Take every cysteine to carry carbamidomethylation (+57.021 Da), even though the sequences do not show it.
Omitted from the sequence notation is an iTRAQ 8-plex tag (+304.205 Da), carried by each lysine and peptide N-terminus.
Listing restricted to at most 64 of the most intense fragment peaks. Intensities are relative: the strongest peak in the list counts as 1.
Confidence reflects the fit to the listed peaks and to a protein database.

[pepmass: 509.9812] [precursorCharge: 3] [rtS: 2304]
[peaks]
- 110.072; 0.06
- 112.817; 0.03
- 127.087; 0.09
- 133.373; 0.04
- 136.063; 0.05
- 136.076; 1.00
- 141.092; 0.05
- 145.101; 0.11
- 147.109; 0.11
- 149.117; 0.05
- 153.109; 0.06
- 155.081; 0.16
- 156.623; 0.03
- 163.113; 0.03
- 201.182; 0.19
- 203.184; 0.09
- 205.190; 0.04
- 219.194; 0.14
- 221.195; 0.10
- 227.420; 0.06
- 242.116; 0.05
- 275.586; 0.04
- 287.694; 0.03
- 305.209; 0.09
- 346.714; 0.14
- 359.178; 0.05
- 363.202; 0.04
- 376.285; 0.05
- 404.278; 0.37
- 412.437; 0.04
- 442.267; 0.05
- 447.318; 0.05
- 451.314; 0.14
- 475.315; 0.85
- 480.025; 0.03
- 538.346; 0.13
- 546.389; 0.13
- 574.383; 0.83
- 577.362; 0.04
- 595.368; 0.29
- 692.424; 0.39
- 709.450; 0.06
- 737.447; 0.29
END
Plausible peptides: {"VAVYVPGSK": "99%"}
Precursor error: -4.2 ppm | Matched intensity: 77% | Cleavages seen: 8 of 8 | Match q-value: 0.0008
Peaks accounted for: {"y1 +K": 451.31, "y2 +S": 538.35, "y3 +G": 595.37, "y4 +P": 692.42, "y4²⁺": 346.71, "b1 +V": 404.28, "b2 +A": 475.32, "b3 +V": 574.38, "b4 +Y": 737.45, "y3-H2O": 577.36, "a1": 376.29, "a2": 447.32, "a3": 546.39, "a4": 709.45, "internal-PG-CO": 127.09, "internal-PG": 155.08, "imm(Y)": 136.08, "whole tag": 305.21}

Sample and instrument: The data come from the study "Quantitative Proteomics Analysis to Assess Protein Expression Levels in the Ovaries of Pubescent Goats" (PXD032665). organism=Capra hircus. The sample: strain: Anhui white goat; material: ovary; itraq mix: prepubertal and pubertal ovaries. The digestion used trypsin. MS instrument: Q Exactive HF.